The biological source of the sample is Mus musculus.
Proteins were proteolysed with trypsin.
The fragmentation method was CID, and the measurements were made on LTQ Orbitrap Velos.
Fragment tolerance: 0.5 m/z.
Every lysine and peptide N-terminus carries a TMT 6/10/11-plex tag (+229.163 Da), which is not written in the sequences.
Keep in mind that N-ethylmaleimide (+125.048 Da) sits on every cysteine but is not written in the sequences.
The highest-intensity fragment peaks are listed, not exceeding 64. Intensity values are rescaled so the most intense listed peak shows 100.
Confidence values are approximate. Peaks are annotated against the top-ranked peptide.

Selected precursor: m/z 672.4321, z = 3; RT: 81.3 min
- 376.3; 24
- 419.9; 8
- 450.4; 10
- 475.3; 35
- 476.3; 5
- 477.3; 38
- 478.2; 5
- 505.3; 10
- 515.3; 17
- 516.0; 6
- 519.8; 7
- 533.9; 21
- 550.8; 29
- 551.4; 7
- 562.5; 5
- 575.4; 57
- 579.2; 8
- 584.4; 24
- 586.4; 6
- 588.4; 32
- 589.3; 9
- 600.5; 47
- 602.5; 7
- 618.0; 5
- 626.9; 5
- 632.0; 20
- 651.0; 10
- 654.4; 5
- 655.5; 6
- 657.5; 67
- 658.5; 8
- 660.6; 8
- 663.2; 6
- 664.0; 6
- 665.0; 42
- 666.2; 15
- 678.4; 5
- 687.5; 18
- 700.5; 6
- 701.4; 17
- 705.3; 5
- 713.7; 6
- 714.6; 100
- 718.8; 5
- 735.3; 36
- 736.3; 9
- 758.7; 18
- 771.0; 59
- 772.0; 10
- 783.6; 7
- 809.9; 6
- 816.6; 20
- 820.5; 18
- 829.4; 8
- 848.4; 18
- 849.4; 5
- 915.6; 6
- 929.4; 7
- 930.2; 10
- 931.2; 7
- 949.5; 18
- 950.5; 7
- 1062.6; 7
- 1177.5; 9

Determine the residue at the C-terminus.
It is lysine (K).

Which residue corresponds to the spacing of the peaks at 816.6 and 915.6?
Here the gap is 99.0, a match for valine (V) with its residue mass of 99.1.

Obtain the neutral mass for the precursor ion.
2014.274 Da. Working: subtract the proton mass 1.00728 from the m/z, then multiply by 3.

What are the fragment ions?
376.3 [y1 +K], 475.3 [y2 +V], 588.4 [y3 +L], 687.5 [y4 +V], 816.6 [y5 +E], 915.6 [y6 +V], 515.3 [b5 2+], 550.8 [b6 2+ +A], 600.5 [b7 2+ +V], 665.0 [b8 2+ +E], 714.6 [b9 2+ +V], 771.0 [b10 2+ +L], 820.5 [b11 2+ +V], 476.3 [y2 13C], 589.3 [y3 13C]

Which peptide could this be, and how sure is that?
KEALEAVEVLVK
Assignment confidence: near certain, 99%

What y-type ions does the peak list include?
y1, y2, y3, y4, y5 and y6.

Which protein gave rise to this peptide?
Cytoskeleton-associated protein 5 (Ckap5, A2AGT5), residues 297 to 308.

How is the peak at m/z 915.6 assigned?
What appears at m/z 915.6 is y6, namely the last 6 residues (VEVLVK), charge 1+.